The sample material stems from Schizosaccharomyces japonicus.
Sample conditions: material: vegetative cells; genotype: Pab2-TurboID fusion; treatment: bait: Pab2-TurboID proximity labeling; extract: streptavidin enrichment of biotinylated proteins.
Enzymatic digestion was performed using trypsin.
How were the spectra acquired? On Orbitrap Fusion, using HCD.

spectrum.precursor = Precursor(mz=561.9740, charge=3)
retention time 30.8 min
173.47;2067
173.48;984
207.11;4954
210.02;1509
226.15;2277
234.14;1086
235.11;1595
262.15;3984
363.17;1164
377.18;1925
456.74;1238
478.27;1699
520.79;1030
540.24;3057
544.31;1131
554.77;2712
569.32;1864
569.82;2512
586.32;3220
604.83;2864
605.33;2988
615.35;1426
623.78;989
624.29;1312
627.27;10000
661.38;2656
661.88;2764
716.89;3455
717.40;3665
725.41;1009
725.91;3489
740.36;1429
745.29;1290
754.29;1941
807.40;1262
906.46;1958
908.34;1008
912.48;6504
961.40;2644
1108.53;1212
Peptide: SFQLAPKPEAPNAVSK (prob. 0.99)
PTMs: none; Error: +0.6 ppm; Explained intensity: 37%; Backbone bonds with an ion: 8 of 15; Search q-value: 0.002; Protein's organism: Schizosaccharomyces japonicus; Residues whose order the peaks leave open: S1-F2, P8-A10, P11-V14, S15-K16
Ions assigned:
ion	m/z
y2	234.14
y6	615.35
y9	912.48
y9 2+	456.74
y10 2+	520.79
y11 2+	569.32
y12 2+	604.83
y13 2+	661.38
y14 2+	725.41
b2	235.11
b3	363.17
a2	207.11
y11 2+ 13C	569.82
y12 2+ 13C	605.33
y13 2+ 13C	661.88